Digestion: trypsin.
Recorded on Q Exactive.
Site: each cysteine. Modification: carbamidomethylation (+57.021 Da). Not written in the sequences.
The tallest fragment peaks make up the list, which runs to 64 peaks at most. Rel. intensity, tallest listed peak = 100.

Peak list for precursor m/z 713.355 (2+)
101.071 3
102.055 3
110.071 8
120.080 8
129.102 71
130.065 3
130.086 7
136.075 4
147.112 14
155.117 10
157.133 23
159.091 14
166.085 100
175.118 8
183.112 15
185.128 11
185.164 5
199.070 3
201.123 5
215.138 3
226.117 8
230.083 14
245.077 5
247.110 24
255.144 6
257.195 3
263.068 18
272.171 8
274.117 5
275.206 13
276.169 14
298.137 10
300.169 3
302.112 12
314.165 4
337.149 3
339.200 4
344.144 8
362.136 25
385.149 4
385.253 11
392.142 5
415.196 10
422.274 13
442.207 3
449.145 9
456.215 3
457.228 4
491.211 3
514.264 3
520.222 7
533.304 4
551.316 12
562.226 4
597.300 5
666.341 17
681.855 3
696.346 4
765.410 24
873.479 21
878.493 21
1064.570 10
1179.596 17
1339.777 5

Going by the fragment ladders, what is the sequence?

The precursor sits at m/z 713.355 with charge 2+, so the neutral mass is 1424.695 Da.

y ions, from the C-terminus, starting at water plus a proton (19.018):
y1 147.112: +128.094 = K
y2 275.206: +128.094 = K
y3 422.274: +147.068 = F
y4 551.316: +129.042 = E
y5 666.341: +115.025 = D
y6 765.410: +99.069 = V
y7 878.493: +113.083 = L/I
y8 1064.570: +186.077 = W
y9 1179.596: +115.026 = D
Gap from the last y ion to MH+: 246.11 = possibly M(+15.99) + V (order not shown)

From a start of one proton (1.007), the b ions read from the N-terminal end:
b2 247.110: +246.103 = possibly M(+15.99) + V (order not shown)
b3 362.136: +115.026 = D

Partial sequence: [246.103 Da]DWLVDEFKK. L = Leu or Ile.

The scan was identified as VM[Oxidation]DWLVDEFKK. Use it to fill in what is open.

VM[Oxidation] accounts for the 246.103 gap (calc. 246.104).
Peptide mass: 1424.701 Da (calculated).

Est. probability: 99%
Fragment matches: 147.112 -> y1 +K | 275.206 -> y2 +K | 422.274 -> y3 +F | 551.316 -> y4 +E | 666.341 -> y5 +D | 765.410 -> y6 +V | 878.493 -> y7 +L | 1064.570 -> y8 +W | 1179.596 -> y9 +D | 247.110 -> b2 +VM[Oxidation] | 362.136 -> b3 +D | 129.102 -> y1-H2O | 130.086 -> y1-NH3 | 257.195 -> y2-H2O | 533.304 -> y4-H2O | 183.112 -> b2-CH4SO | 298.137 -> b3-CH4SO | 597.300 -> b5-CH4SO | 344.144 -> int VDE | 392.142 -> int DEF | 415.196 -> int DWL | 449.145 -> int M[Oxidation]DW | 457.228 -> int LVDE | 491.211 -> int VDEF | 514.264 -> int DWLV | 562.226 -> int M[Oxidation]DWL | 102.055 -> imm(E) | 120.080 -> imm(F) | 159.091 -> imm(W)